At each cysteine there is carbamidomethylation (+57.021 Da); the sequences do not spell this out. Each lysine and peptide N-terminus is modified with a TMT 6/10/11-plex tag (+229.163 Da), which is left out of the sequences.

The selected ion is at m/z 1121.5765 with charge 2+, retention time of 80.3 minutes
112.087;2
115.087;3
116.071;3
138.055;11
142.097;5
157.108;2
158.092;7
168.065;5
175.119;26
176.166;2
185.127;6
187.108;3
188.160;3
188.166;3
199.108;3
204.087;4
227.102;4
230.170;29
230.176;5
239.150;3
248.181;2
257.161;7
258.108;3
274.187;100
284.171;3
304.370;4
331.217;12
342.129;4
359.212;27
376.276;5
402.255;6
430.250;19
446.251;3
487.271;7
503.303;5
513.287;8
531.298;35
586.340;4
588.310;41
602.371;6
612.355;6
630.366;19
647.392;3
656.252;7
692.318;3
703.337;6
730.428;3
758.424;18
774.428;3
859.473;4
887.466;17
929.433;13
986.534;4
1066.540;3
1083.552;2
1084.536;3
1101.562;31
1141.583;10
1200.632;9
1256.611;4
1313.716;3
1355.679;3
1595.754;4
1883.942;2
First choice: EATVQEVDVIPEDGAADVR, probability 65% / EATVQEVDVIPEDAGADVR, probability 35%
Neutral mass: 2241.138 Da
Identified fragments for the first candidate:
  112.087 immonium R-NH3
  157.108 y1-H2O
  158.092 y1-NH3
  175.119 y1
  199.108 internal PE-CO
  227.102 internal PE
  230.170 cleaved tag
  257.161 y2-NH3
  258.108 internal QE
  274.187 y2
  331.217 a1
  342.129 internal PED
  359.212 b1
  402.255 a2
  430.250 b2
  503.303 a3
  513.287 b3-H2O
  531.298 b3
  588.310 y6
  602.371 a4
  612.355 b4-H2O
  630.366 b4
  703.337 y7
  730.428 a5
  758.424 b5
  859.473 a6
  887.466 b6
  929.433 y9
  986.534 b7
  1083.552 b8-H2O
  1084.536 b8-NH3
  1101.562 b8
  1141.583 y11
  1200.632 b9
  1256.611 y12
  1313.716 b10
  1355.679 y13
  1595.754 y15-NH3
  1883.942 y18

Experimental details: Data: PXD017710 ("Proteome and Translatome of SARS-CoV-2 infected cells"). The sample derives from Homo sapiens. Proteolytic enzyme: trypsin. Fragmentation by HCD; spectra measured on Q Exactive HF.